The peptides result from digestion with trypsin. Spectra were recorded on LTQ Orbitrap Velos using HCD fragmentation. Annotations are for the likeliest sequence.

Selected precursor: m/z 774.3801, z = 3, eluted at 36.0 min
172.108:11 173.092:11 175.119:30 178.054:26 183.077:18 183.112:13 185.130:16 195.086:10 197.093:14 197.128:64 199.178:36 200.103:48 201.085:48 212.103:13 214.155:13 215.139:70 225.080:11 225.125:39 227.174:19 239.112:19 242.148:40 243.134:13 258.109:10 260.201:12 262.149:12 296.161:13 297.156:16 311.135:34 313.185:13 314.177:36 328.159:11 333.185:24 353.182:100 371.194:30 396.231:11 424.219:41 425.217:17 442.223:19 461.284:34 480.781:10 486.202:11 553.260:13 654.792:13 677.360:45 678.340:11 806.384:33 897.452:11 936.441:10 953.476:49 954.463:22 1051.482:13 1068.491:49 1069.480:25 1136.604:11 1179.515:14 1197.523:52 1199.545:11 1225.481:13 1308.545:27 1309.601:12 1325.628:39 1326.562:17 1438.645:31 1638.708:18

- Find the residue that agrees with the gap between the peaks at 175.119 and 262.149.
  Subtraction gives 87.030, which matches the residue mass of serine (S) (87.032).

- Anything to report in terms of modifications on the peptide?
  The answer is no.

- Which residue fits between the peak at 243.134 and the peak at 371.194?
  The peaks are 128.060 apart, matching glutamine (Q) with residue mass 128.059.

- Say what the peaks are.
  y1: 175.119
y2: 262.149
y3: 333.185
y4: 461.284
y6: 677.360
y7: 806.384
y8: 953.476
y9: 1068.491
y10: 1197.523
b2: 243.134
b3: 371.194
b4: 442.223
y8-NH3: 936.441
y9-NH3: 1051.482
y10-H2O: 1179.515
y11-NH3: 1308.545
y11-NH3^2+: 654.792
b2-H2O: 225.125
b3-H2O: 353.182
b4-H2O: 424.219
b5-NH3: 553.260
a2: 215.139
int(QA-CO): 172.108
int(AE-CO): 173.092
int(AE-H2O): 183.077
int(IA): 185.130
int(QA): 200.103
int(AE): 201.085
int(LQ-CO): 214.155
int(LQ): 242.148
int(QE): 258.109
int(LQA): 313.185
int(QAQ): 328.159

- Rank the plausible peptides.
  * ELQAQIAELQEDFESEKASR | 99%